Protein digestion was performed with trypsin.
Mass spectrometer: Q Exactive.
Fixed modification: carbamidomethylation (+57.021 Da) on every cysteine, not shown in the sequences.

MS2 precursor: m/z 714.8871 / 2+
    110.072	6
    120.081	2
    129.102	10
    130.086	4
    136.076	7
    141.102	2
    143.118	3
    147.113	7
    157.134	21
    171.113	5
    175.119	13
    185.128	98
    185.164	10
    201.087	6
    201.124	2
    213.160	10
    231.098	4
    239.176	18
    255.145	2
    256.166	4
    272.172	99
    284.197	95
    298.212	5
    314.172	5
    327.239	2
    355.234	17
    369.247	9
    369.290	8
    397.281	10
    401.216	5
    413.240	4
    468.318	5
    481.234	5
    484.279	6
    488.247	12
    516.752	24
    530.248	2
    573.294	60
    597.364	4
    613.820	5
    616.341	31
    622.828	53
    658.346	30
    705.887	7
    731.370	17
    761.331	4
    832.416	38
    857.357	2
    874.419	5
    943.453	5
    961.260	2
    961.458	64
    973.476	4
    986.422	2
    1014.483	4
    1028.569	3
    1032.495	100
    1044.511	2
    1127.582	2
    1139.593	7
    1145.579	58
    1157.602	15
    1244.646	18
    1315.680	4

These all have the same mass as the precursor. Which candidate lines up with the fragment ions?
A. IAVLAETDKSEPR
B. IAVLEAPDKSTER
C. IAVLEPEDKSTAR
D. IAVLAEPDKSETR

Answer: A (IAVLAETDKSEPR). Compare the matched b and y ions: 24 for A, 14 for B, 12 for C and 17 for D.

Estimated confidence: 0.99
Labelled peaks: y9+ = 1032.495; y2+ = 272.172; b2+ = 185.128; b3+ = 284.197; y8+ = 961.458; y10++ = 573.294; y10+ = 1145.579; y11++ = 622.828; y7+ = 832.416; y5+ = 616.341; y12++ = 658.346; y9++ = 516.752; a2+ = 157.134; y11+ = 1244.646; internal AVLA = 355.234; y6+ = 731.370; b11+ = 1157.602; y1+ = 175.119; y4+ = 488.247; internal VL = 213.160; internal VL-CO = 185.164; b4+ = 397.281; b11-H2O+ = 1139.593; prec-H2O++ = 705.887; internal AE = 201.087; internal AV = 171.113; y11-H2O++ = 613.820; y3+ = 401.216; b5+ = 468.318; y8-H2O+ = 943.453; y8++ = 481.234; internal LAE = 314.172; y9-H2O+ = 1014.483; y12+ = 1315.680; b6+ = 597.364; internal VLAE = 413.240; internal ET = 231.098; internal AV-CO = 143.118; b10+ = 1028.569; y2-NH3+ = 255.145